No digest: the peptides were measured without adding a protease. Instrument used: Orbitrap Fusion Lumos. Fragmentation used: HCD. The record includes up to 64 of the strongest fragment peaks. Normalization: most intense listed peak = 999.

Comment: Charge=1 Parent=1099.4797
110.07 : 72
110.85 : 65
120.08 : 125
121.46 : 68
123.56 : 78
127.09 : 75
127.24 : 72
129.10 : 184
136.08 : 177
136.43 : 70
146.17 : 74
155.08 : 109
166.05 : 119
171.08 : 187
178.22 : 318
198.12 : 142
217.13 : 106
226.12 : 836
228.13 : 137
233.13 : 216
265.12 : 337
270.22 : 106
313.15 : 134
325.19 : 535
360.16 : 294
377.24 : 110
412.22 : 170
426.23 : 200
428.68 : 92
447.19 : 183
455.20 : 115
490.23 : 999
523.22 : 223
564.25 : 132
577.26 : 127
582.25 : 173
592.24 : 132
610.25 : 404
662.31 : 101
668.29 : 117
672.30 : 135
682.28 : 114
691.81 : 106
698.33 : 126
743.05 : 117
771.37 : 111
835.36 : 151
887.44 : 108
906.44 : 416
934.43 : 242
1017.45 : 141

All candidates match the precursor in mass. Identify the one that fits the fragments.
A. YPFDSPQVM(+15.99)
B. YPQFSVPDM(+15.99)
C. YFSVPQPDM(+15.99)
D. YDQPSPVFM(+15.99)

YPFDSPQVM(+15.99), choice A.

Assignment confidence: very strong
Assignments:
  120.08 immonium F
  136.08 immonium Y
  166.05 y1+
  233.13 a2+
  265.12 y2+
  313.15 int(SPQ)
  325.19 int(PQV)
  360.16 int(PFD)
  412.22 int(SPQV)
  426.23 y4-CH4SO+
  447.19 int(PFDS)
  490.23 y4+
  523.22 b4+
  577.26 y5+
  582.25 a5+
  592.24 b5-H2O+
  610.25 b5+
  672.30 int(PFDSPQ)
  835.36 b7+
  906.44 a8+
  934.43 b8+